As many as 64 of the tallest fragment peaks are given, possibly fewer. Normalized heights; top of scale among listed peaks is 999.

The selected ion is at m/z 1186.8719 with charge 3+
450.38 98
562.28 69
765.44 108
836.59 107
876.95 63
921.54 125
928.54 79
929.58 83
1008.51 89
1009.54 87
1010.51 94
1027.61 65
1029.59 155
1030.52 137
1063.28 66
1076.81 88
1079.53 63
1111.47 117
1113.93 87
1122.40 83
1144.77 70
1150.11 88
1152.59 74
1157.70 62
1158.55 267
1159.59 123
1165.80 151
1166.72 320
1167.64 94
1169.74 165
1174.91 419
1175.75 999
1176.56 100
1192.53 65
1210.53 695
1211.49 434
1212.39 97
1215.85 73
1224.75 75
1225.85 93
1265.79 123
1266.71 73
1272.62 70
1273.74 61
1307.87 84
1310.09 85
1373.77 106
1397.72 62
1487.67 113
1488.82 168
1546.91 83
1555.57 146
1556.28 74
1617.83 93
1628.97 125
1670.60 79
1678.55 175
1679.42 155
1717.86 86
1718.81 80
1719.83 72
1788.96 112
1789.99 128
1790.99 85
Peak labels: y4 (450.38); y6 +EW (765.44); y7 +Y (928.54); y8 +T (1029.59); y9 +E (1158.55); y12 +DTL (1487.67); y14 +TE (1717.86); y15 +A (1788.96); y20^2 (1174.91); y21^2 +V (1224.75); b11 (1111.47); b12 +V (1210.53); b16^2 (836.59); b18^2 +VA (921.54); b22^2 (1144.77); b24^2 +LE (1265.79); b26^2 +TY (1397.72); b28^2 +EW (1555.57); b29^2 +F (1628.97); b17-H2O^2 (876.95); b20-H2O^2 (1027.61); b30^2 or y30^2 (1678.55); y9 isotope (1159.59); b12 isotope (1211.49); y14 isotope (1718.81); y15 isotope (1789.99)
Hits:
1) TTSGGDKDEGYVPSNYVATEDTLETYEWFVGK, probability 90%
Modified residues: none
Molecular formula: C158H228N36O58
Theoretical neutral mass: 3557.5998 Da
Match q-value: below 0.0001
Observed mass: 3557.594 Da
Residues whose order the peaks leave open: T1-Y11, P13-Y16, T19-E20, D21-T22, E27-W28, V30-K32

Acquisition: Species sampled: Magallana gigas. Conditions of this sample: material: gill mitochondria; extract: phosphoprotein-enriched mitochondrial proteins. Digestion of the proteins employed trypsin. The fragment scans are low resolution (about ±0.5 m/z).